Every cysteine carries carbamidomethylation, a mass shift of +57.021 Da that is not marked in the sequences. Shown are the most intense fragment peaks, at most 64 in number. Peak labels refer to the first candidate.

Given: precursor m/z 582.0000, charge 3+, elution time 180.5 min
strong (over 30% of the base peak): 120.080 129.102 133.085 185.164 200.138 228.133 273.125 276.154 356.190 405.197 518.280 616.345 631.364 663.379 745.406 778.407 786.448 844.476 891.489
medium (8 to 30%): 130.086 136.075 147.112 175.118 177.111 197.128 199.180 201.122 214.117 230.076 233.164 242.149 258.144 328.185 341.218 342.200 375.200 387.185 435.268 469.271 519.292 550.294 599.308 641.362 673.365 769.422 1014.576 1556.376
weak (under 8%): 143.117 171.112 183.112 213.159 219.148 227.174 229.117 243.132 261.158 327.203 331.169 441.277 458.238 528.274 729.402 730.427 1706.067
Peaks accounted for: 120.080 = F immonium, 129.102 = y1-H2O, 130.086 = y1-NH3, 143.117 = LG-CO internal, 147.112 = y1, 171.112 = LG internal, 185.164 = LV-CO internal, 199.180 = II-CO internal, 200.138 = NI-CO internal, 213.159 = LV internal, 214.117 = VN internal, 227.174 = II internal, 228.133 = NI internal, 233.164 = IF-CO internal, 242.149 = b2, 243.132 = IE internal, 258.144 = y2-H2O, 261.158 = IF internal, 276.154 = y2, 327.203 = LVN internal, 341.218 = NII internal, 356.190 = b3, 375.200 = NIF internal, 387.185 = y3-H2O, 405.197 = y3, 441.277 = a4, 469.271 = b4, 518.280 = y4, 599.308 = b5-NH3, 616.345 = b5, 631.364 = y5, 745.406 = y6, 769.422 = b7-NH3, 786.448 = b7, 844.476 = y7, 1014.576 = y9
Candidate: LQNIFLGLVNIIEEK at M+1
Confidence: strong, 90%
Formula: C81H135N19O23
Share of listed intensity explained: 61%
Measured neutral mass: 1742.978 Da (M+1 peak)
Order not fixed by the main ion series: L1-Q2

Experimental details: The sample is from Homo sapiens. Digestion: trypsin. Peptides were fragmented with HCD.